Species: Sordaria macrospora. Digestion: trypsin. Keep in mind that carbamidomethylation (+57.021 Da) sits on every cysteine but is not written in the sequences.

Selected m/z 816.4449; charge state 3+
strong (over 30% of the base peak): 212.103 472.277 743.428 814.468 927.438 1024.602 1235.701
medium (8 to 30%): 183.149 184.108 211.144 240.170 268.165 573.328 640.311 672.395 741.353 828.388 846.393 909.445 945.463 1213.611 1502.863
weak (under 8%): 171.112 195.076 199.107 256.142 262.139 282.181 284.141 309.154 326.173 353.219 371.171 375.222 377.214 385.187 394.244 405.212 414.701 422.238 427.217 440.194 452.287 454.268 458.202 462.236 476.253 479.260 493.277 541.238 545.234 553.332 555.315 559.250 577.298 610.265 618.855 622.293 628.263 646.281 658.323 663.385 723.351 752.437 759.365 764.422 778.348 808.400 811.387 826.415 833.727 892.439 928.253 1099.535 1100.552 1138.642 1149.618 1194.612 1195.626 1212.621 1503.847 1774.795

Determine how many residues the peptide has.
The peptide has 24 residues.

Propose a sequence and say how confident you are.
TPWSSSISVPGLPNPLAAVTPLDK
How sure: secure
Next best: none found

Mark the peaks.
a2: 171.112
internal LP-CO: 183.149
internal PN-CO: 184.108
b2: 199.107
internal LP: 211.144
internal PN: 212.103
internal PW-CO: 256.142
y2: 262.139
internal PGL: 268.165
internal PLA: 282.181
internal PW: 284.141
internal PNP: 309.154
internal PLD: 326.173
internal PLAA: 353.219
internal PWS: 371.171
y3: 375.222
b3: 385.187
internal LPNP: 422.238
internal TPLD: 427.217
internal PLAAV: 452.287
y4-H2O: 454.268
internal PWSS: 458.202
y4: 472.277
internal PGLPN: 479.260
internal PNPLA: 493.277
b5-H2O: 541.238
internal PWSSS: 545.234
internal PLAAVT: 553.332
y5-H2O: 555.315
b5: 559.250
y5: 573.328
b6-H2O: 628.263
b6: 646.281
y6: 672.395
b7-H2O: 741.353
y7: 743.428
b7: 759.365
y8: 814.468
b8-H2O: 828.388
b8: 846.393
b9: 945.463
y10: 1024.602
b11: 1099.535
y11: 1138.642
b12-H2O: 1194.612
b12-H2O+i: 1195.626
b12: 1212.621
y12: 1235.701
y15: 1502.863

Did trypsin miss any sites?
None.

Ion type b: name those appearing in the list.
b2, b3, b5, b6, b7, b8, b9, b11 and b12.